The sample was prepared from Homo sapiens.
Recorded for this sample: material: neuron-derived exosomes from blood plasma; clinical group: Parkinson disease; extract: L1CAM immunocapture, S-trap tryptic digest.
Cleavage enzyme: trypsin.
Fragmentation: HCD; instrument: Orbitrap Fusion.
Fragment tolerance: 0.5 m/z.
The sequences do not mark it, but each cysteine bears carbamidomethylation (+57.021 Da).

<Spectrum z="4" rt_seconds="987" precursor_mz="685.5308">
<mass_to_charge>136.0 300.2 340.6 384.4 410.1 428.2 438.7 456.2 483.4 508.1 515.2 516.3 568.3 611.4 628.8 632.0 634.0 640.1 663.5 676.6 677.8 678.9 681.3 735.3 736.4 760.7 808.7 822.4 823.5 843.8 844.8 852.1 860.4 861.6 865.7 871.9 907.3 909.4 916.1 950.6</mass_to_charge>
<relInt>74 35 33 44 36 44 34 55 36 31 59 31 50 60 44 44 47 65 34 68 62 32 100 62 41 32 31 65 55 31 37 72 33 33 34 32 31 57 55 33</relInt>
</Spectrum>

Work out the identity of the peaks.
m/z 300.2: y3 +HGS
m/z 428.2: y4 +Q
m/z 515.2: y5 +S
m/z 735.3: y7 +GY
m/z 822.4: y8 +S
m/z 909.4: y9 +S
m/z 663.5: y14^2+
m/z 760.7: y16^2+ +HG
m/z 852.1: b19^2+
m/z 916.1: b20^2+ +Q
m/z 136.0: imm(Y)

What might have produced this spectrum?
- HGSGSGQSSSYGQHGSGSGQSSGYSQHGS 0.99

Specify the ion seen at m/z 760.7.
For m/z 760.7, the assignment is y16^2+: the last 16 residues (HGSGSGQSSGYSQHGS), charge 2+.

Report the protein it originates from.
Hornerin (HRNR, Q86YZ3), residues 2775 to 2803.

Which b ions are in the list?
b19 and b20.